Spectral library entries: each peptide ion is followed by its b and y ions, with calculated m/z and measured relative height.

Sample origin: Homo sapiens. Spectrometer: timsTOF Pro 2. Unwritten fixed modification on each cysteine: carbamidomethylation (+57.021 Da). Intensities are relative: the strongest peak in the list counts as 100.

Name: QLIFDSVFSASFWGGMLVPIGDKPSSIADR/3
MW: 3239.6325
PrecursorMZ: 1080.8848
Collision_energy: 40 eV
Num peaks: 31
355.234 28 b3
437.243 32 y8^2
502.302 59 b4
561.299 52 y5
579.809 44 y11^2
617.329 17 b5
628.336 72 y12^2
677.870 67 y13^2
704.361 14 b6
745.384 15 y7
799.932 25 y15^2
803.430 62 b7
856.954 23 y17^2
873.479 11 y8
949.993 27 y18^2
950.498 55 b8
1023.527 32 y19^2
1037.530 26 b9
1067.043 26 y20^2
1102.562 78 y21^2
1146.078 27 y22^2
1219.612 64 y23^2
1255.664 58 y12
1269.146 39 y24^2
1312.662 27 y25^2
1354.733 11 y13
1370.176 26 y26^2
1440.736 12 b27^2
1443.710 100 y27^2
1500.252 11 y28^2
1528.747 11 b13

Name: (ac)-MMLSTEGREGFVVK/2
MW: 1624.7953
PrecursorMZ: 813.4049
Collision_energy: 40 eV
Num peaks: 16
246.181 53 y2
305.099 29 b2
345.250 33 y3
418.183 100 b3
505.215 50 b4
549.340 27 y5
891.505 9 y8
1020.547 79 y9
1077.470 18 b9
1121.595 32 y10
1134.492 46 b10
1208.627 9 y11
1281.560 32 b11
1321.711 9 y12
1380.629 9 b12
1479.697 30 b13

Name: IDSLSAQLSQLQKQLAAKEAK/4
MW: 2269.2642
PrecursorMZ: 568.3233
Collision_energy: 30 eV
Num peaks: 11
475.287 49 y4
546.325 26 y5
617.362 23 y6
721.920 100 y13^2
730.446 14 y7
778.462 85 y14^2
862.981 14 b16^2
921.526 46 y17^2
986.599 43 y9
1227.742 38 y11
1284.679 26 b12

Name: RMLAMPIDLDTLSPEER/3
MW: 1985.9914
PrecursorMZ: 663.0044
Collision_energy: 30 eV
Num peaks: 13
304.162 21 y2
464.741 24 b8^2
472.270 23 b4
530.257 53 y4
530.269 21 y9^2
603.311 100 b5
617.289 40 y5
629.320 35 b11^2
730.373 19 y6
831.421 23 y7
928.474 28 b8
946.448 32 y8
1156.585 21 b10

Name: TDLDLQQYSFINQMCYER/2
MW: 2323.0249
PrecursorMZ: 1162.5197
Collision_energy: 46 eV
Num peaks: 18
445.193 67 b4
467.225 56 y3
558.277 28 b5
627.255 68 y4
686.336 15 b6
758.296 100 y5
814.394 55 b7
886.355 35 y6
977.457 15 b8
1000.398 53 y7
1064.490 33 b9
1113.482 13 y8
1211.558 59 b10
1260.550 13 y9
1347.582 28 y10
1510.645 15 y11
1566.743 56 b13
1638.704 27 y12

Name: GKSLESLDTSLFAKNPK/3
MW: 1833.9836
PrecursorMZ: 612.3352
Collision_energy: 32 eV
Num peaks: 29
244.166 12 y2
352.708 54 y6^2
358.203 57 b7^2
358.208 58 y3
386.240 11 b4
409.250 14 y7^2
415.716 30 b8^2
452.766 23 y8^2
466.240 100 b9^2
486.303 72 y4
503.290 46 y9^2
509.756 29 b10^2
515.282 46 b5
557.341 81 y5
566.298 30 b11^2
660.862 24 y12^2
704.409 66 y6
715.398 26 b7
817.493 49 y7
825.441 70 y15^2
830.425 46 b8
904.525 63 y8
931.473 39 b9
1005.573 62 y9
1018.505 49 b10
1120.600 34 y10
1131.589 11 b11
1320.716 11 y12
1449.758 22 y13

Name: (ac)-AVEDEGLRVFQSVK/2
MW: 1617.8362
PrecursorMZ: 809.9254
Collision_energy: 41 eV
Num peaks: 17
333.213 27 y3
342.166 52 b3
461.272 43 y4
608.340 49 y5
643.257 28 b6
756.341 29 b7
863.510 14 y7
912.442 47 b8
1011.511 51 b9
1033.615 44 y9
1158.579 52 b10
1162.658 100 y10
1277.685 32 y11
1286.638 30 b11
1373.670 13 b12
1406.727 27 y12
1472.738 13 b13

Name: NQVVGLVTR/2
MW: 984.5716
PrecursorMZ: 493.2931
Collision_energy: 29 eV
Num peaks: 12
243.109 20 b2
276.167 31 y2
342.177 14 b3
375.235 17 y3
441.246 25 b4
488.319 11 y4
498.267 13 b5
545.341 82 y5
611.351 14 b6
644.409 100 y6
743.477 51 y7
811.467 24 b8

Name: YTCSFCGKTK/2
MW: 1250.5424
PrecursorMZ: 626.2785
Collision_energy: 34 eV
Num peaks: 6
265.118 16 b2
433.277 100 y4
740.376 78 y6
827.408 14 y7
987.439 14 y8
1088.486 33 y9

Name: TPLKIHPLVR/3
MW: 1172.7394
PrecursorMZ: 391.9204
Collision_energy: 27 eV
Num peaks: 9
274.187 28 y2
311.195 29 y5^2
367.737 6 y6^2
387.271 40 y3
431.785 16 y7^2
484.324 100 y4
621.383 34 y5
734.467 28 y6
862.562 35 y7

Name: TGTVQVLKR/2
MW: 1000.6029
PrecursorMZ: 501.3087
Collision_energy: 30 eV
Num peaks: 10
260.124 33 b3
303.214 42 y2
359.193 22 b4
416.298 37 y3
515.366 53 y4
643.425 100 y5
742.493 49 y6
827.499 17 b8
843.541 25 y7
900.562 23 y8